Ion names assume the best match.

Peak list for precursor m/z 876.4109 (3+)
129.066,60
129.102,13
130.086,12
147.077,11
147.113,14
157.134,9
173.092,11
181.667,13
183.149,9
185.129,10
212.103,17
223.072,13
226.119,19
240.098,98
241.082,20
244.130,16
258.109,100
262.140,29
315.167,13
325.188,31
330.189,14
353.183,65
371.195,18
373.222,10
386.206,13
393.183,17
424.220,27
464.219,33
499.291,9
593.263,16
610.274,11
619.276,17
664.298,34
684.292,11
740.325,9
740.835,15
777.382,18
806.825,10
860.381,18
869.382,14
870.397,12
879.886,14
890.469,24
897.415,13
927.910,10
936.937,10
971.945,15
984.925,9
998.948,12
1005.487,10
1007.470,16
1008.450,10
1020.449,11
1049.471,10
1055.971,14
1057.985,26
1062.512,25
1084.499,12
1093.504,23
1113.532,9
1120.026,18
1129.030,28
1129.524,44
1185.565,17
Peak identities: 147.11 -> y1 +K, 262.14 -> y2 +D, 393.18 -> y3 +M, 464.22 -> y4 +A, 593.26 -> y5 +E, 664.30 -> y6 +A, 777.38 -> y7 +I, 890.47 -> y8 +L, 1005.49 -> y9 +D, 1062.51 -> y10 +G, 879.89 -> y17^2+, 971.95 -> y19^2+ +AI, 1007.47 -> y20^2+ +A, 1057.99 -> y21^2+ +T, 1093.50 -> y22^2+ +A, 1129.03 -> y23^2+ +A, 1185.57 -> y24^2+ +I, 258.11 -> b2 +EQ, 371.20 -> b3 +I, 129.10 -> y1-H2O, 130.09 -> y1-NH3, 244.13 -> y2-H2O, 927.91 -> y18-NH3^2+, 998.95 -> y20-NH3^2+, 1049.47 -> y21-NH3^2+, 1084.50 -> y22-H2O^2+, 1120.03 -> y23-H2O^2+, 240.10 -> b2-H2O, 241.08 -> b2-NH3, 353.18 -> b3-H2O, 424.22 -> b4-H2O, 129.07 -> AG internal, 157.13 -> IA-CO internal, 173.09 -> AT internal, 185.13 -> IA internal, 315.17 -> AATA internal, 386.21 -> QSIG internal, 1129.52 -> y23^2+ M+1
Shortlist:
* EQIAATAAISAGDQSIGDLIAEAMDK plus a calcium ion in place of two protons (+37.947 Da), site not determined (confidence 0.90)

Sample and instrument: The sample was sourced from Mycobacterium tuberculosis H37Rv. Proteins were cut into peptides with trypsin. Instrument of acquisition: Orbitrap Eclipse.